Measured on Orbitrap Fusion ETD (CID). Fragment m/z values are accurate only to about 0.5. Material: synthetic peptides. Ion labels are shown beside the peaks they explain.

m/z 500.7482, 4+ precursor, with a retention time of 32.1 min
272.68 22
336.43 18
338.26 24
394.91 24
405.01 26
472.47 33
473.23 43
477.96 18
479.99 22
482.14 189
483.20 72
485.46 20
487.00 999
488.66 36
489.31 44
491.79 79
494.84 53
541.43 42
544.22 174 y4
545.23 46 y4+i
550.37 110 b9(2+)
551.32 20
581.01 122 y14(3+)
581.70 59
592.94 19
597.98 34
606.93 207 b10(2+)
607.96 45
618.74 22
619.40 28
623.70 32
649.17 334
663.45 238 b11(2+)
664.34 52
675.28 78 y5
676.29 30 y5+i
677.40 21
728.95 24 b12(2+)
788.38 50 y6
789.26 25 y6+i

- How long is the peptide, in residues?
  The peptide has 16 residues.

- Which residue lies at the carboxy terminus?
  Lysine [K].

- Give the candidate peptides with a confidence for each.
  MKPHC(cam)AIC(cam)TLLMPYHK (prob. 99%)